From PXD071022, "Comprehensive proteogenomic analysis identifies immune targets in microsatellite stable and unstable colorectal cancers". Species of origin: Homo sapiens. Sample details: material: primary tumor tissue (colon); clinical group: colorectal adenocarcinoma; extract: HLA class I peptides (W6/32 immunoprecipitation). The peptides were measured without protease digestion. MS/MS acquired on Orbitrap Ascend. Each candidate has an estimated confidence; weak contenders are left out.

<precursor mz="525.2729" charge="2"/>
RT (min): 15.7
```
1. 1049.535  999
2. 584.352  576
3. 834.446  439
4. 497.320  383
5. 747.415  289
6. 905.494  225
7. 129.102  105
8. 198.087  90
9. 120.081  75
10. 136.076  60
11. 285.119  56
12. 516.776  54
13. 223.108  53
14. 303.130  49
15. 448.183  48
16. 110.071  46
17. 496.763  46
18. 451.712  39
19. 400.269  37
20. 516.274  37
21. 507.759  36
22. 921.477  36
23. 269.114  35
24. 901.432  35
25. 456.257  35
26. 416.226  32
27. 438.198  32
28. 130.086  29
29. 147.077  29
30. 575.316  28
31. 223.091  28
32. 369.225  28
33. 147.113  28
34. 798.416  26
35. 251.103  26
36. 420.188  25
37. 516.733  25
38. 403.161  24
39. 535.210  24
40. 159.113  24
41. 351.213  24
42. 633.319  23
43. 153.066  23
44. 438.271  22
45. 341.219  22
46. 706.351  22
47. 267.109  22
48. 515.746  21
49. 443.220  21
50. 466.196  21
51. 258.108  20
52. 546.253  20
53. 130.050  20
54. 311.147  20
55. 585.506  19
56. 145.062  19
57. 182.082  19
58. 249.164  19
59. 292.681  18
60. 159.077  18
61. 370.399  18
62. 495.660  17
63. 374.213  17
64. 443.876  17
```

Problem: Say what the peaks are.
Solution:
y1 +K: 147.11
y3 +PR: 400.27
y4 +P: 497.32
y5 +S: 584.35
y5++: 292.68
y6 +Y: 747.42
y6++: 374.21
y7 +S: 834.45
y8 +A: 905.49
y9++ +S: 496.76
b2 +GS: 145.06
b4 +AS: 303.13
b5 +Y: 466.20
y1-H2O: 129.10
y1-NH3: 130.09
b3-H2O: 198.09
b4-H2O: 285.12
b5-H2O: 448.18
b6-H2O: 535.21
b9-H2O++: 443.22
a5: 438.20
precursor-H2O++: 516.27
precursor: 1049.54
internal SA: 159.08
internal SY-CO: 223.11
internal SY: 251.10
internal PPR: 351.21
imm(Y): 136.08

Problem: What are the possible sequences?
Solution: GSASYSPPRK (prob. 0.99)

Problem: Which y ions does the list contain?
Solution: y1, y3, y4, y5, y6, y7, y8 and y9.

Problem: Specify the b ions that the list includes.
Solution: b2, b4 and b5.

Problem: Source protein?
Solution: Protein POLR1D, isoform 2 (POLR1D, P0DPB5), residues 99 to 108.